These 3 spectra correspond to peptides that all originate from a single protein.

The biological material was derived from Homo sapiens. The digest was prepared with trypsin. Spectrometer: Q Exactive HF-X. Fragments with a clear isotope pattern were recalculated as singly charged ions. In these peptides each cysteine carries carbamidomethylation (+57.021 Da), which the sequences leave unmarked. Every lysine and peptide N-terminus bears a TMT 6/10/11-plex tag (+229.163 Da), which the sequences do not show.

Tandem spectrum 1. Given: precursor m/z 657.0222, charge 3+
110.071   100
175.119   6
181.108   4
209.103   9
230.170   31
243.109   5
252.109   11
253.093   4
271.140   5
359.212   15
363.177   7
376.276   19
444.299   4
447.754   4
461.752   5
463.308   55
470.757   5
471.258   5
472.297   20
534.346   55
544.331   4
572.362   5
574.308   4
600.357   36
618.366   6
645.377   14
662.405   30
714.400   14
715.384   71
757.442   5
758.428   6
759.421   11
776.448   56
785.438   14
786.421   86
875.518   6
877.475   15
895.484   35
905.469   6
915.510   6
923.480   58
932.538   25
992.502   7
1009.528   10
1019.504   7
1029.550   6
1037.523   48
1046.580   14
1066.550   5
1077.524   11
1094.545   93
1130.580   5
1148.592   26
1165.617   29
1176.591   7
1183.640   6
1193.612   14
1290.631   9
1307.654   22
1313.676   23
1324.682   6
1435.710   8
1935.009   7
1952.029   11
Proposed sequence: ELQN[+0.9840]AHNGVNQASK (0.95)
Fragment annotation:
ion	m/z
immonium H	110.071
b8	1094.545
b5	786.421
b4	715.384
b6	923.480
y5	776.448
y3	534.346
y2	463.308
b7	1037.523
b3	600.357
a6	895.484
whole tag	230.170
y4	662.405
a9	1165.617
y7	932.538
b10	1307.654
b2	472.297
y1	376.276
b1	359.212
b9	1193.612
y8	1046.580
y4-17	645.377
b8-17	1077.524
y5-17	759.421
internal-HN	252.109
a7	1009.528
b10-17	1290.631
internal-AH	209.103
b11	1435.710
b9-17	1176.591
b7-18	1019.504
y6	875.518
b6-18	905.469
a5	758.428
y7-17	915.510
y8-17	1029.550
y9	1183.640
internal-NGV	271.140
internal-NQ	243.109
a3	572.362
a8	1066.550
internal-AH-28	181.108
a2	444.299

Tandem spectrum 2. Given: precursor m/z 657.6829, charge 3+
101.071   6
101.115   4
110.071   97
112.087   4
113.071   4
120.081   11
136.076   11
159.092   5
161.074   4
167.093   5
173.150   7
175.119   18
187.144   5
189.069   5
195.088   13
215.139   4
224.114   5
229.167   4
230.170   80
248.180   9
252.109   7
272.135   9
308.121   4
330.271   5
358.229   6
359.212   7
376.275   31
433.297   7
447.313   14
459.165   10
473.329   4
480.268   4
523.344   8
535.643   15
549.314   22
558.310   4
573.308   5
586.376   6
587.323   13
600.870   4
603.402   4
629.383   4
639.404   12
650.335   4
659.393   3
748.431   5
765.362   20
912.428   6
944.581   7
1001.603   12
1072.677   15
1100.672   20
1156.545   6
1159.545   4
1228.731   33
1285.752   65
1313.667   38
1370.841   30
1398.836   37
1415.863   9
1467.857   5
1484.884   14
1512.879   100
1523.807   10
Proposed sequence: ELDKGVQGLNHGMD (0.98)
Fragment annotation:
ion	m/z
b10	1512.879
immonium H	110.071
whole tag	230.170
b8	1285.752
b9	1398.836
b7	1228.731
a9	1370.841
b6	1100.672
a6	1072.677
a10	1484.884
b3	587.323
internal-HG	195.088
b5	1001.603
y4	459.165
b4	944.581
internal-NH	252.109
b1	359.212
immonium Q	101.071
internal-LDK	586.376
internal-GM	189.069
internal-NH-28	224.114
b10-17(2+)	748.431
internal-HG-28	167.093
internal-DKGV	629.383
internal-GM-28	161.074

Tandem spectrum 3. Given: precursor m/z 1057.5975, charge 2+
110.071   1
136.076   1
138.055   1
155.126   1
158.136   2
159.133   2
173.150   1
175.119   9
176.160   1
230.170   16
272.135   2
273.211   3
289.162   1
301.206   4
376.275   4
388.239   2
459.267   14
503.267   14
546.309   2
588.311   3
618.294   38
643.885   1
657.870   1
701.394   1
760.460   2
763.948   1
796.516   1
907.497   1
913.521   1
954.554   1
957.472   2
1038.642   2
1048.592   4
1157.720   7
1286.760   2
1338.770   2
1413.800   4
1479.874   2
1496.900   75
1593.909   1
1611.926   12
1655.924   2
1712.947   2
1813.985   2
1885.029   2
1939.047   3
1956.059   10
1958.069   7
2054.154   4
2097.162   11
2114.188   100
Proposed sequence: ASDDPIEKVIEGINR (0.99)
Fragment annotation:
ion	m/z
precursor	2114.188
y11	1496.900
b4	618.294
whole tag	230.170
b3	503.267
y4	459.267
y12	1611.926
y1	175.119
y8	1157.720
b1	301.206
b9	1413.800
precursor-18(2+)	1048.592
a1	273.211
y5	588.311
b12	1712.947
y11-17	1479.874
y14	1813.985
y2-17	272.135
b11	1655.924
b2	388.239
b7	957.472
y9	1286.760
y6	701.394
b10(2+)	763.948
y12-18	1593.909
y14(2+)	907.497
b13(2+)	913.521
y2	289.162
y9(2+)	643.885
internal-PIEKV	796.516
b8(2+)	657.870

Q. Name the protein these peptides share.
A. Suprabasin (SBSN, Q6UWP8).

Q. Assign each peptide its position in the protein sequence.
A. ASDDPIEKVIEGINR (24-38), ELDKGVQGLNHGMD (82-95), ELQNAHNGVNQASK (526-539).

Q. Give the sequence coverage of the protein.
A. 7% (43 of 590 residues).